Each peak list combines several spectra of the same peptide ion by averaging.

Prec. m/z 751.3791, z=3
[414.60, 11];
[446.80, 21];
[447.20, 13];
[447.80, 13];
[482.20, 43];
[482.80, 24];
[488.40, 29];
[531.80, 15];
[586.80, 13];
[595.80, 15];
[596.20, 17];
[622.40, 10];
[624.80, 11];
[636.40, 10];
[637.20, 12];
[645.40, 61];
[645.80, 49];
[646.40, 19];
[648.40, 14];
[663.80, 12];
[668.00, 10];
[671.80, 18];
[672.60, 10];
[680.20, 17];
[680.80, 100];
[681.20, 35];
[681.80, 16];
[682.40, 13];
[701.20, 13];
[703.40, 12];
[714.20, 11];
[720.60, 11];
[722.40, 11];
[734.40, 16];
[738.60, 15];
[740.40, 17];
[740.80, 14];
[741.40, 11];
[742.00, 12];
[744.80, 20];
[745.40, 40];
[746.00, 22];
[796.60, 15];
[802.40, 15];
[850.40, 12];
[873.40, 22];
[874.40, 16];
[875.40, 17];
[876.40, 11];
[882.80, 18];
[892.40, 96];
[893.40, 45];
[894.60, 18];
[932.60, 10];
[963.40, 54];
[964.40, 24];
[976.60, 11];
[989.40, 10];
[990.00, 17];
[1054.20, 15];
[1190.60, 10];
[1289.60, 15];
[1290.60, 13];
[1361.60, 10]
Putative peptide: FLAGVSGSSAQGGAVAPM[+15.9949]TGTIEK, fairly confident
Formula: C96H158N26O34S | Intensity explained: 52%
Fragment matches: 680.80 [b16 2+]; 892.40 [y8]; 645.40 [b15 2+]; 963.40 [y9]; 893.40 [y8 isotope]; 482.20 [y9 2+]; 745.40 [p-H2O 3+]; 488.40 [b5]; 964.40 [y9 isotope]; 446.80 [y8 2+]; 882.80 [y19 2+]; 875.40 [y8-NH3]; 1289.60 [b15]; 531.80 [b12 2+ or y10 2+]; 595.80 [y12 2+ or b14 2+]; 648.40 [y6]; 586.80 [b14-H2O 2+ or y12-H2O 2+]; 1290.60 [b15 isotope]; 876.40 [y8-NH3 isotope]; 624.80 [y13 2+]; 1190.60 [y12 or b14]; 932.60 [y20 2+ or b21 2+]; 636.40 [b15-H2O 2+]

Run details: The sample derives from Danio rerio. Fragmentation mode: CID. Low-resolution MS/MS; allow 0.5 m/z on fragment masses.